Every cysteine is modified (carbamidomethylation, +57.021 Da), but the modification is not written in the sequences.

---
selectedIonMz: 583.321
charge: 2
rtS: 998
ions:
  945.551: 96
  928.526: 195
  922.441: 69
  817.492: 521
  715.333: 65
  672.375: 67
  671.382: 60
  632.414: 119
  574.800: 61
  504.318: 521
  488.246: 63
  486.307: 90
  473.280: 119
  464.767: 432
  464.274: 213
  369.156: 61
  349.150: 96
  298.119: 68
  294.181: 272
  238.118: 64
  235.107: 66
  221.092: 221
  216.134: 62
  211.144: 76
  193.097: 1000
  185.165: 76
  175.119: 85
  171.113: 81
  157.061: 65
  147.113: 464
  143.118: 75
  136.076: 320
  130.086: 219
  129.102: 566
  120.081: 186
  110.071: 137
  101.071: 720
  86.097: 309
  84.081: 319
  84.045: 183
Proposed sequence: GYQGQKPLFK
P(correct): 99%
Modifications: none
Formula: C55H84N14O14
Organism: Homo sapiens
Residues whose order the peaks leave open: G1-Y2, G4-Q5, P7-L8
Fragment matches:
ion	m/z
a2	193.10
imm. Q	101.07
y1-H2O	129.10
y7	817.49
y4	504.32
y1	147.11
y8-NH3²⁺	464.77
imm. Y	136.08
imm. K-NH3	84.08
imm. L/I	86.10
y2	294.18
b2	221.09
y1-NH3	130.09
y8-NH3	928.53
imm. F	120.08
imm. Q-NH3	84.05
y8²⁺	473.28
y5	632.41
y8	945.55
b3	349.15
y4-H2O	486.31
int. PL	211.14

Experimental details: Origin (species): Homo sapiens. Conditions of this sample: run type: fraction series; strain: Hep3B; material: cells; health: hepatocellular carcinoma; method: Q Exactive, data-dependent LC-MS/MS; fraction: fraction 5. Acquired with HCD fragmentation.